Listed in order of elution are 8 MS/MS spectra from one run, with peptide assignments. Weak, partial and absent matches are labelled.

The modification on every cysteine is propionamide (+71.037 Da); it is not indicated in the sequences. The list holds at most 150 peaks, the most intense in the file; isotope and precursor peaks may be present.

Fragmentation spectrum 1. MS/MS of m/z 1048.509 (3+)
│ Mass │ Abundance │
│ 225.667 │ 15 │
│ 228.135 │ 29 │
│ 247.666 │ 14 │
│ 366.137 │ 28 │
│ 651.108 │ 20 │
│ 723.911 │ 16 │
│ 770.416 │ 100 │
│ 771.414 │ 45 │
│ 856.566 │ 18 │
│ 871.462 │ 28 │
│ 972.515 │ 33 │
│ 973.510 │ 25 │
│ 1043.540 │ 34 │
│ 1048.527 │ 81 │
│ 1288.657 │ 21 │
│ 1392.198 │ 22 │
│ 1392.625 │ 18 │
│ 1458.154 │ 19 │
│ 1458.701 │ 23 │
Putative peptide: QVMGPLGTGFHGNTGSSPQSSAATTPGSPSLGR as its M+2 isotope [60%]
Neutral mass: 3142.505 Da (M+2 peak)
Annotated peaks:
770.42 y8
871.46 y9
972.52 y10
1043.54 y11
1288.66 y14
1392.20 y30^2
228.14 b2
771.41 y8 M+1
973.51 y10 M+1

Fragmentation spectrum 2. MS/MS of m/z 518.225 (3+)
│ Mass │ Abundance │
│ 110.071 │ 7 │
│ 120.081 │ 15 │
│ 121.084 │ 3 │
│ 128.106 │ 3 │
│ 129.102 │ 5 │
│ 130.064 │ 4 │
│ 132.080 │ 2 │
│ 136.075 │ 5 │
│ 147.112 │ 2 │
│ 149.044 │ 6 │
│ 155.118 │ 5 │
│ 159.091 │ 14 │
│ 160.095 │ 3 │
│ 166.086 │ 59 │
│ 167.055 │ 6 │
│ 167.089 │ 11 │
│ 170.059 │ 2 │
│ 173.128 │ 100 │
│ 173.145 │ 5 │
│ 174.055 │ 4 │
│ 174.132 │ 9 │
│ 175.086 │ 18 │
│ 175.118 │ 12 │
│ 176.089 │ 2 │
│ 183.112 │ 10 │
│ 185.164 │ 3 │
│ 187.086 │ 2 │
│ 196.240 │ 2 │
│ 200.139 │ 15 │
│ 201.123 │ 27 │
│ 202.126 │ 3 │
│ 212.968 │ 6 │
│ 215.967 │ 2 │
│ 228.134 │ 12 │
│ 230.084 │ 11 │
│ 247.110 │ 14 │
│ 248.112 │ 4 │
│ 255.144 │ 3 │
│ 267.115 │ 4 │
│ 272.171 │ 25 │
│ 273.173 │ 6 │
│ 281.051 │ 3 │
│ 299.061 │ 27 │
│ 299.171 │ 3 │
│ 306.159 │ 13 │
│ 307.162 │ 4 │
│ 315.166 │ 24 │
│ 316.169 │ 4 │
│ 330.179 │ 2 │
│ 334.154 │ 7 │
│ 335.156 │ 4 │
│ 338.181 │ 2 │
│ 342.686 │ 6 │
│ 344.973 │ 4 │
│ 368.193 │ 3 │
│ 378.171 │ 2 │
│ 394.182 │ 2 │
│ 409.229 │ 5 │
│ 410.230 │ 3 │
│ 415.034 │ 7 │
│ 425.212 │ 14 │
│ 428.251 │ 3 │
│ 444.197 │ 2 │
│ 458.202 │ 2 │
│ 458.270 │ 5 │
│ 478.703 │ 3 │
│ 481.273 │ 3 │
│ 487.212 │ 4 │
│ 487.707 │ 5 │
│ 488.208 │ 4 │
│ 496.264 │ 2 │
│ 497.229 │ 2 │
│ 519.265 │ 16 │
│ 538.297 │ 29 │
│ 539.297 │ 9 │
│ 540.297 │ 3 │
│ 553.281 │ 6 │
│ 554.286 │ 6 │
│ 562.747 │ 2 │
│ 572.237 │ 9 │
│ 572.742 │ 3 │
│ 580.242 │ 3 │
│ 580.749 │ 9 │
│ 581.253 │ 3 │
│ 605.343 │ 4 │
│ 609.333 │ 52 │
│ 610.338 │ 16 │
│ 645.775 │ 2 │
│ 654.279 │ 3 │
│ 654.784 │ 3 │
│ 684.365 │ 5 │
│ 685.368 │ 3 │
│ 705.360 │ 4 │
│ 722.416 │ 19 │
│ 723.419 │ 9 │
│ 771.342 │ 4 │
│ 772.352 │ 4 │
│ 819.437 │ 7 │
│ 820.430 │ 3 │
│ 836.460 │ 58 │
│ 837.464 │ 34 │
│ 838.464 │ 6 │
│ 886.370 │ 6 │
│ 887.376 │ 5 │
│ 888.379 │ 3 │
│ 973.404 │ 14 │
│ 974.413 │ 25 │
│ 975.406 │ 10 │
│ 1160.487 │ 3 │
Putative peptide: VM(+15.99)FWSDW(+31.99)GSHPR [90%]
Neutral mass: 1551.653 Da
Annotated peaks:
175.12 y1
272.17 y2
409.23 y3
496.26 y4
553.28 y5
771.34 y6
886.37 y7
973.40 y8
487.21 y8^2
580.24 y9^2
247.11 b2
394.18 b3
255.14 y2-17
478.70 y8-17^2
183.11 b2-64
330.18 b3-64
110.07 Imm-H
120.08 Imm-F
159.09 Imm-W
121.08 Imm-F M+1
160.10 Imm-W M+1
248.11 b2 M+1
273.17 y2 M+1
410.23 y3 M+1
887.38 y7 M+1
888.38 y7 M+2

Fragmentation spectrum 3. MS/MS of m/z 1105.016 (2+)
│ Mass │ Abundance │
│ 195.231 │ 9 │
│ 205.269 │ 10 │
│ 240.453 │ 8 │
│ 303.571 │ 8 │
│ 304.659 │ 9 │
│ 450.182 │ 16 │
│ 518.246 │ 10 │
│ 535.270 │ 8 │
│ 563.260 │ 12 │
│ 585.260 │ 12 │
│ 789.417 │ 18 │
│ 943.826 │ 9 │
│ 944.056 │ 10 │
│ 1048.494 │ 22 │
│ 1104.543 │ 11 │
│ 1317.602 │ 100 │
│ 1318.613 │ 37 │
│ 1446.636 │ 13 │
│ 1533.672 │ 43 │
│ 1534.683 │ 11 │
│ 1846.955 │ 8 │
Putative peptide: IGCFALSEPGN(+0.98)GSDAGAAATTAR [85%]
Neutral mass: 2208.017 Da
Annotated peaks:
789.42 y9
1048.49 y12
1317.60 y15
1446.64 y16
1533.67 y17
563.26 b5
535.27 a5
1318.61 y15 M+1
1534.68 y17 M+1

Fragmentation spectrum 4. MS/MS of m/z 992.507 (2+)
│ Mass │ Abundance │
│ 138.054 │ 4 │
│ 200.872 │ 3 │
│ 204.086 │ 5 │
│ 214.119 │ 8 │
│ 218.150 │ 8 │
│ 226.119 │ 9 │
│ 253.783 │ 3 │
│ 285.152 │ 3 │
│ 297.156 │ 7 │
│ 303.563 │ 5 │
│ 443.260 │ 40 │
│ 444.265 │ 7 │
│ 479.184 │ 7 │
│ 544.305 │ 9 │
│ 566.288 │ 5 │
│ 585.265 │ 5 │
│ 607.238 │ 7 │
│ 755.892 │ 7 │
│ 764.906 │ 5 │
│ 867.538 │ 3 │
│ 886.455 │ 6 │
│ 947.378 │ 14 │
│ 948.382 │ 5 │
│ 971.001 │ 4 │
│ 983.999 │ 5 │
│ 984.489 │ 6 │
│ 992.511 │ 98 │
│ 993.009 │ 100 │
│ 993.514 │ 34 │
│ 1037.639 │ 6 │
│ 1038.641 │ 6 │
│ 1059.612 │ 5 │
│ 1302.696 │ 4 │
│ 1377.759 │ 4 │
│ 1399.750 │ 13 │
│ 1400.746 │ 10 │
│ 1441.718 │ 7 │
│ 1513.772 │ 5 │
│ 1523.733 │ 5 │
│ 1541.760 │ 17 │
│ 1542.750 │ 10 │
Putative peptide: VNAGDQPGADLGPLITPQAK and a sodium ion in place of a proton (+21.982 Da), position not fixed by the fragments [40%]
Neutral mass: 1982.999 Da
Annotated peaks:
218.15 y2
443.26 y4
544.31 y5
867.54 y8
1037.64 y10
1302.70 y13
1399.75 y14
214.12 b2
285.15 b3
585.27 b6
947.38 b10
1541.76 b16
755.89 y15-17^2
1523.73 b16-18
984.00 precursor-17^2
992.51 precursor^2
226.12 internal QP
297.16 internal PQA
444.27 y4 M+1
948.38 b10 M+1
993.01 precursor^2 M+1
993.51 precursor^2 M+2
1038.64 y10 M+1
1400.75 y14 M+1

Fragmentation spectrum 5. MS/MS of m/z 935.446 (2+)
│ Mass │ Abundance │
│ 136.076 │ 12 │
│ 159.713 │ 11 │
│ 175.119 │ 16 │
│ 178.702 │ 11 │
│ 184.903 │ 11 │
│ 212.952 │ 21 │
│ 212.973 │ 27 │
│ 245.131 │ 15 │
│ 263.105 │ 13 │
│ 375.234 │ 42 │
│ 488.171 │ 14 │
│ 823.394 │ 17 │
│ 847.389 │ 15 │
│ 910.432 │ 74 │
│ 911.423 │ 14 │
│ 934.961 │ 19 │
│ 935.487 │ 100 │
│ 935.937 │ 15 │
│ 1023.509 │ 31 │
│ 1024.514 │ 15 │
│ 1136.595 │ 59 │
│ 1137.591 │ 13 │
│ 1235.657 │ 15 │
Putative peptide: FDGGEEVLISGEFN(+0.98)SLR [98%]
Neutral mass: 1868.877 Da
Annotated peaks:
175.12 y1
375.23 y3
823.39 y7
910.43 y8
1023.51 y9
1136.60 y10
1235.66 y11
263.11 b2
847.39 b8
488.17 b5-18
1024.51 y9 M+1
1137.59 y10 M+1

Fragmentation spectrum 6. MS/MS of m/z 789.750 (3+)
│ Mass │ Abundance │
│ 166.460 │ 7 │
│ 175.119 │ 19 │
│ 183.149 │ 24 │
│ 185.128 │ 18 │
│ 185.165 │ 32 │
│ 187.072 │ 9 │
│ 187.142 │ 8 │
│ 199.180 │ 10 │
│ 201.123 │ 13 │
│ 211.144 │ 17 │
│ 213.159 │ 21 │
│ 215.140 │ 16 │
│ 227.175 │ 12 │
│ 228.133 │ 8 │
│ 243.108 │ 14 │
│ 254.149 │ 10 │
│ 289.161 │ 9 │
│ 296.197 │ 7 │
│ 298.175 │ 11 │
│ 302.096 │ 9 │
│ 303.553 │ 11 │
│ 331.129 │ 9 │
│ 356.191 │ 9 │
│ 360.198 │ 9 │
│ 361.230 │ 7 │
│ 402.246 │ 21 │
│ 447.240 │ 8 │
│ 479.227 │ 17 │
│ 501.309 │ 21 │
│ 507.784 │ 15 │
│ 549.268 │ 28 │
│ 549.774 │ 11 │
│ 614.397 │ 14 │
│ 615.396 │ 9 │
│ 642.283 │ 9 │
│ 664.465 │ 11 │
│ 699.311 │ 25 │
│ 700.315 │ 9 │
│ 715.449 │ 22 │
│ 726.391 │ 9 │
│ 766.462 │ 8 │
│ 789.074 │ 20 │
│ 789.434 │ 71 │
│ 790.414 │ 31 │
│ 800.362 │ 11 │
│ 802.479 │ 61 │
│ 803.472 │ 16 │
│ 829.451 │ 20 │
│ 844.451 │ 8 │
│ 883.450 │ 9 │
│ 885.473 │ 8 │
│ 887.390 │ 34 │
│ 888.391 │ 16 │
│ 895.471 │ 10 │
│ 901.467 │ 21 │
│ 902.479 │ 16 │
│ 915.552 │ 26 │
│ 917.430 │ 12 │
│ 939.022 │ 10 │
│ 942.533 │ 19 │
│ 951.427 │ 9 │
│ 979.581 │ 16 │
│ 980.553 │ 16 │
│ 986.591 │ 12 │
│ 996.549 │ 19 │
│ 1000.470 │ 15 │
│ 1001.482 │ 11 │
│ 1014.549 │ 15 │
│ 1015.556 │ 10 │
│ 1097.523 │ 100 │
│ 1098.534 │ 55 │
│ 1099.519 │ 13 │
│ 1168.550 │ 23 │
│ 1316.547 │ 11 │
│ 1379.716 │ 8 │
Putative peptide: IVTVNSMVGIIAAPLSTGYCASK as its M+1 isotope [99%]
Neutral mass: 2366.228 Da (M+1 peak)
Annotated peaks:
479.23 y4
642.28 y5
699.31 y6
800.36 y7
887.39 y8
1000.47 y9
1097.52 y10
549.27 y10^2
1168.55 y11
213.16 b2
844.45 b8
901.47 b9
1014.55 b10
296.20 b3-18
883.45 b9-18
996.55 b10-18
185.17 a2
298.18 internal PLS
549.77 y10^2 M+1
700.32 y6 M+1
888.39 y8 M+1
902.48 b9 M+1
1001.48 y9 M+1
1015.56 b10 M+1
1098.53 y10 M+1

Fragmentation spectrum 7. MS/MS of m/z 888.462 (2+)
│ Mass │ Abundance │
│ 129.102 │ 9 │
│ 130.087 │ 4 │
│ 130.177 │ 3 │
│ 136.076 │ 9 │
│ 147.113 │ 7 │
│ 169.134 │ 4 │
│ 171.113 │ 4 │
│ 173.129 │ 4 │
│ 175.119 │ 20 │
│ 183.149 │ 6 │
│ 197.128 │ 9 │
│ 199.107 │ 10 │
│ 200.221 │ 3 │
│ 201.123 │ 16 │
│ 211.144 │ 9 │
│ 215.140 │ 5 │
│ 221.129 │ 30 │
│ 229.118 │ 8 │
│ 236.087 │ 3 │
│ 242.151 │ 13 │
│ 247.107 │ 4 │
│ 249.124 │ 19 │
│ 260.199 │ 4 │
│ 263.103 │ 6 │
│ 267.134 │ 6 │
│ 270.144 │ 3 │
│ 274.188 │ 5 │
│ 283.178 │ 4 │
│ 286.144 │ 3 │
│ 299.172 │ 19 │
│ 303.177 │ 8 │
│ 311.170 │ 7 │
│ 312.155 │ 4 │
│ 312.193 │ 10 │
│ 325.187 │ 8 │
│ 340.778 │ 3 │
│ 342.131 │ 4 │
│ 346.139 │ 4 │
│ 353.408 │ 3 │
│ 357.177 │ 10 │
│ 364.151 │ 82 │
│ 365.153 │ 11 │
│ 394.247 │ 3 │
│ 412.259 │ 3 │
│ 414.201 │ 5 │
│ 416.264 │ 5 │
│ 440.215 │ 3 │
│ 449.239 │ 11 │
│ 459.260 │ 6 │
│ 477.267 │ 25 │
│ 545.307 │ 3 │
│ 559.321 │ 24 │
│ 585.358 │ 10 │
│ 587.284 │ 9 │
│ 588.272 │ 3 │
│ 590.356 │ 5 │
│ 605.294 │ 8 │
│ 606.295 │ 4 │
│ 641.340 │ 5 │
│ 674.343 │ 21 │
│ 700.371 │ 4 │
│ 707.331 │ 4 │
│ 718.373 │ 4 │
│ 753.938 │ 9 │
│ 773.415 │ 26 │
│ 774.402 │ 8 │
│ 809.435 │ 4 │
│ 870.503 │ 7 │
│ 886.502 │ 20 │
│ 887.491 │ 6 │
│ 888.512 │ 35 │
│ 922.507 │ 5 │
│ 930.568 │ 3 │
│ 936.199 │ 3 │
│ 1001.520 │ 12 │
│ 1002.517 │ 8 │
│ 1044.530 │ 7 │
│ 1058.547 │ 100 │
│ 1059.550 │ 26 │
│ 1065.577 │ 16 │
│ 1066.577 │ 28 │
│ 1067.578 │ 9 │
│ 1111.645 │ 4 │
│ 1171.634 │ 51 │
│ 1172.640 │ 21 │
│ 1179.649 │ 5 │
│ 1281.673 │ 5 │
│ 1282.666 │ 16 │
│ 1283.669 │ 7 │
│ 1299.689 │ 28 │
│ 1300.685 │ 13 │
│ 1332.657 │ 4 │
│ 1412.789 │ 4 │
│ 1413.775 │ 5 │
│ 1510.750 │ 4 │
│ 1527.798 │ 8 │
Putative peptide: TFDIQLGDIVDE(+14.02)IQR [90%]
Neutral mass: 1774.909 Da
Annotated peaks:
175.12 y1
303.18 y2
416.26 y3
559.32 y4
674.34 y5
773.42 y6
886.50 y7
1001.52 y8
1058.55 y9
1171.63 y10
1299.69 y11
1412.79 y12
1527.80 y13
249.12 b2
364.15 b3
605.29 b5
718.37 b6
1281.67 y11-18
1282.67 y11-17
641.34 y11-18^2
346.14 b3-18
587.28 b5-18
588.27 b5-17
700.37 b6-18
221.13 a2
171.11 internal LG
201.12 internal DI-28
229.12 internal DI
242.15 internal IQ
263.10 internal FD
299.17 internal QLG
357.18 internal DIQ
414.20 internal QLGD
365.15 b3 M+1
606.30 b5 M+1
1002.52 y8 M+1
1059.55 y9 M+1
1172.64 y10 M+1
1283.67 y11-17 M+1
1300.69 y11 M+1

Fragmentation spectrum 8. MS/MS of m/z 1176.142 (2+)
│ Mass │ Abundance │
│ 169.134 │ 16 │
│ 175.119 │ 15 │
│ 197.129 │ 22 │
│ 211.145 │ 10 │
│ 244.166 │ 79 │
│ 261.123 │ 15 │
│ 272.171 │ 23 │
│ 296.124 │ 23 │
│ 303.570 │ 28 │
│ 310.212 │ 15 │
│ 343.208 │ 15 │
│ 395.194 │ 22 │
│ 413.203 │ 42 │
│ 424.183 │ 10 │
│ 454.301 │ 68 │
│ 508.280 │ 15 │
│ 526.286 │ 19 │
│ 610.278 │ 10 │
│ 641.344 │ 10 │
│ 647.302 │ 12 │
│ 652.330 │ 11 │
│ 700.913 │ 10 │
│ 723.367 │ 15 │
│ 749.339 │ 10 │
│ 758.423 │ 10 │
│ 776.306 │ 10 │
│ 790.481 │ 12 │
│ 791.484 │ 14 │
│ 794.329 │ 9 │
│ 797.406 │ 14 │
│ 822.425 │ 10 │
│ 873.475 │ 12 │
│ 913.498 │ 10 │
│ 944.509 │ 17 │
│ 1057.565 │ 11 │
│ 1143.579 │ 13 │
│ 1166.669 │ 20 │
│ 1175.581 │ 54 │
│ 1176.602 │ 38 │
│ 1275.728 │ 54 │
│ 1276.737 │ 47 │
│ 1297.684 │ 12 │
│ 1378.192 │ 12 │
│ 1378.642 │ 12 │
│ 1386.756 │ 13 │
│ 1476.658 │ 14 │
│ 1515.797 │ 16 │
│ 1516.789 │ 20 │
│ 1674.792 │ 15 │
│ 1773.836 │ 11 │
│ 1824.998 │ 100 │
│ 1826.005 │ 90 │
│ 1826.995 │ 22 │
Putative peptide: ESPVIPLVESELLADILEEVR as its M+1 isotope [90%]
Neutral mass: 2350.269 Da (M+1 peak)
Annotated peaks:
175.12 y1
873.48 y7
944.51 y8
1386.76 y12
1515.80 y13
1825.00 y16
413.20 b4
526.29 b5
296.12 b3-18
395.19 b4-18
508.28 b5-18
310.21 internal PVI
1516.79 y13 M+1
1826.01 y16 M+1
1827.00 y16 M+2

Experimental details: The analysed material came from Bos taurus. Conditions of this sample: strain: German Holstein; material: kidney cortex and medulla; medium: total mixed ration, 15% crude protein. Protease: trypsin. Mass spectrometer: Q Exactive HF.